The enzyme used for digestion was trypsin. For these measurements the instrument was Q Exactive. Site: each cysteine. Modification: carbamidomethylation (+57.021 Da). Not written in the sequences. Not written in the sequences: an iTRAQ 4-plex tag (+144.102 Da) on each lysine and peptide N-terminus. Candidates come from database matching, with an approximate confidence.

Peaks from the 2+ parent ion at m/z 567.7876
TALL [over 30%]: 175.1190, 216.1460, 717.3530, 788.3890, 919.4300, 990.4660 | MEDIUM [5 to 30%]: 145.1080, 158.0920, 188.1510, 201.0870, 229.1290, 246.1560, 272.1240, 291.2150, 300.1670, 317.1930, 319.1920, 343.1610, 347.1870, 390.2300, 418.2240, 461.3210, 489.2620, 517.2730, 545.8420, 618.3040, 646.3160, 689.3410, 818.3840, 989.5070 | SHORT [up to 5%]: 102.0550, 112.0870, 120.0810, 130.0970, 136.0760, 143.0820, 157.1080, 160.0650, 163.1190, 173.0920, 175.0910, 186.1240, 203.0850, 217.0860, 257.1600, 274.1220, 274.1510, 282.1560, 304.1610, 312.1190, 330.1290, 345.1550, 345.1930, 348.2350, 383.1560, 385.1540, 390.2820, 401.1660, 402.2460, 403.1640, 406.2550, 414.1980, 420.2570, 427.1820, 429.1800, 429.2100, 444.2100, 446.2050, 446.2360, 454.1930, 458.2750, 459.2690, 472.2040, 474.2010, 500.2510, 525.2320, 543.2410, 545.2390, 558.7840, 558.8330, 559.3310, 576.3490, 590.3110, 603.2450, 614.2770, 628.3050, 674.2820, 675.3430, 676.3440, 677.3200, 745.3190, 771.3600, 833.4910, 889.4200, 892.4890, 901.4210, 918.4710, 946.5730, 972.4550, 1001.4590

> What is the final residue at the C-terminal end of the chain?
Arginine, symbol R.

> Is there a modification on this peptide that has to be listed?
No, nothing to report.

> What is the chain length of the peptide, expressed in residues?
10 residues in total.

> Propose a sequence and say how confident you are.
AMAAEAEAAR
Est. probability: 0.99

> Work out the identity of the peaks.
immonium E 102.0550
immonium R-NH3 112.0870
AA internal 143.0820
whole tag 145.1080
y1-H2O 157.1080
y1-NH3 158.0920
AE-CO internal 173.0920
MA-CO internal 175.0910
y1 175.1190
a1 188.1510
AE internal 201.0870
MA internal 203.0850
b1 216.1460
y2-NH3 229.1290
y2 246.1560
AAE internal 272.1240
MAA internal 274.1220
y3-NH3 300.1670
EAE-H2O internal 312.1190
y3 317.1930
a2 319.1920
EAE internal 330.1290
AAEA internal 343.1610
b2 347.1870
a3 390.2300
AEAE internal 401.1660
MAAE internal 403.1640
b3 418.2240
y4-NH3 429.2100
y4 446.2360
b4 489.2620
y5-NH3 500.2510
y5 517.2730
precursor-H2O 2+ 558.7840
a5 590.3110
b5 618.3040
y6-H2O 628.3050
y6 646.3160
b6 689.3410
y7 717.3530
y8-NH3 771.3600
y8 788.3890
b7 818.3840
b8 889.4200
y9-H2O 901.4210
y9 919.4300

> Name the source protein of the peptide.
Stomatin (Stom, P54116), residues 206 to 215.

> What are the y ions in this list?
y1, y2, y3, y4, y5, y6, y7, y8 and y9.

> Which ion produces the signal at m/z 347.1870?
The peak at m/z 347.1870 is b2: the first 2 residues (AM), charge 1+.